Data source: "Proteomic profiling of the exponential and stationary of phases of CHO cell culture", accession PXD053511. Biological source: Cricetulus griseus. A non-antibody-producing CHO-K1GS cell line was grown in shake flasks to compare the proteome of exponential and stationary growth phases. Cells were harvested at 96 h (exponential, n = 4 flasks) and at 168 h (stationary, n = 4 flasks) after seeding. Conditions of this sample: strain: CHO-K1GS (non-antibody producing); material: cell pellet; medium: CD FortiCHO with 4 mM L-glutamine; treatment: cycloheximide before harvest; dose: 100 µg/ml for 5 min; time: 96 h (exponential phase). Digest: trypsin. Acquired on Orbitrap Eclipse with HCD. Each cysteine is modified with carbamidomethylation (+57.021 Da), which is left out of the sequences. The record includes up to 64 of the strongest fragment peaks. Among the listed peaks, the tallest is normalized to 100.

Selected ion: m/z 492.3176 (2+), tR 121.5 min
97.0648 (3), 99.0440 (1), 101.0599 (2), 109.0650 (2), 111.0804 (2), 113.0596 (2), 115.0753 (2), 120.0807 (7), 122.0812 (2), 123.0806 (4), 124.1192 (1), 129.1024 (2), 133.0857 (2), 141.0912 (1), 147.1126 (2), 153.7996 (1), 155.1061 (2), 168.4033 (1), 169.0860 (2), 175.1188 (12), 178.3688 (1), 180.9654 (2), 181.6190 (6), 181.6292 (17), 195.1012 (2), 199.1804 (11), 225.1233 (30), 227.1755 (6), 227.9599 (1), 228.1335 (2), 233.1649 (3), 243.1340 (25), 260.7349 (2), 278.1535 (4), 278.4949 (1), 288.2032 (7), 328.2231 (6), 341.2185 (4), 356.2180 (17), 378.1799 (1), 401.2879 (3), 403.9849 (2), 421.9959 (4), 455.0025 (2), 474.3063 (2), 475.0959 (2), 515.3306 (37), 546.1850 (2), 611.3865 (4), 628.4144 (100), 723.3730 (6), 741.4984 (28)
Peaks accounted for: y1 +R at 175.1188, y2 +L at 288.2032, y3 +I at 401.2879, y4 +N at 515.3306, y5 +L at 628.4144, y6 +I at 741.4984, b2 +[Acetyl]-SL at 243.1340, b3 +I at 356.2180, y5-NH3 at 611.3865, b2-H2O at 225.1233, a3 at 328.2231, int LI-CO at 199.1804, int LI at 227.1755, int LN at 228.1335, int ILN at 341.2185
Best match: [Acetyl]-SLILNILR (almost certain, 99%)
Formula: C45H82N12O12
Calculated monoisotopic mass: 982.6175 Da
Mass error: +3.2 ppm
Bonds covered: 6 of 7
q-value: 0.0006
Organism: Cricetulus griseus